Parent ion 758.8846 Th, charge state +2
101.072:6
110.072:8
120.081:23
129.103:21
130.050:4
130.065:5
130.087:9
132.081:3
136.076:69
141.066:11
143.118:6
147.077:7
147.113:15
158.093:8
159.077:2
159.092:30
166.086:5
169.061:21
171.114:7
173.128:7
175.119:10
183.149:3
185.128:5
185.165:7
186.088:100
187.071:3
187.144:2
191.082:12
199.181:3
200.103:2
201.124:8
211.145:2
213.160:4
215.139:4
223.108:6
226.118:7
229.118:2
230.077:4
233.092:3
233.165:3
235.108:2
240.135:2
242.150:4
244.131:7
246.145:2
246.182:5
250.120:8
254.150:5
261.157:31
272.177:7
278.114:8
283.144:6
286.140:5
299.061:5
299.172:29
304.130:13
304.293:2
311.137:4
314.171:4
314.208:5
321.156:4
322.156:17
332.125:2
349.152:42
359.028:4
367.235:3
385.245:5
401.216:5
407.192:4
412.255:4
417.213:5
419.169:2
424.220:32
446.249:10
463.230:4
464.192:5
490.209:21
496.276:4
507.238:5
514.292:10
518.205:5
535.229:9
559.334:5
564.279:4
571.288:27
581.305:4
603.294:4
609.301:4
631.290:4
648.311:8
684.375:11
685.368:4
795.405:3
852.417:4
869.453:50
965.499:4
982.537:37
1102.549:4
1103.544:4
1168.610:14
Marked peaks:
m/z 147.113: y1 +K
m/z 261.157: y2 +N
m/z 424.220: y3 +Y
m/z 571.288: y4 +F
m/z 684.375: y5 +L
m/z 869.453: y7 +GQ
m/z 982.537: y8 +L
m/z 1168.610: y9 +W
m/z 186.088: b2 +AN
m/z 349.152: b3 +Y
m/z 535.229: b4 +W
m/z 648.311: b5 +L
m/z 129.103: y1-18
m/z 130.087: y1-17
m/z 244.131: y2-17
m/z 407.192: y3-17
m/z 795.405: y6-17
m/z 169.061: b2-17
m/z 332.125: b3-17
m/z 518.205: b4-17
m/z 631.290: b5-17
m/z 158.093: a2
m/z 321.156: a3
m/z 507.238: a4
m/z 143.118: int(LG-28)
m/z 171.114: int(LG)
m/z 242.150: int(QL)
m/z 250.120: int(NY-28)
m/z 278.114: int(NY)
m/z 283.144: int(FY-28)
m/z 299.172: int(LGQ)
m/z 311.137: int(FY)
m/z 412.255: int(LGQL)
m/z 464.192: int(NYW)
m/z 101.072: Q immonium
m/z 120.081: F immonium
m/z 136.076: Y immonium
m/z 159.092: W immonium
Top candidate: ANYWLGQLFYNK
Certainty: 0.99
Alternative assignments: none
Mods: none | Error: +2.4 ppm | Matched intensity: 67% | Bonds covered: 9 of 11 | Measured neutral mass: 1515.755 Da | Termini: one end was not made by the enzyme

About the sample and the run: Digestion was done with trypsin. Acquisition was done on Q Exactive.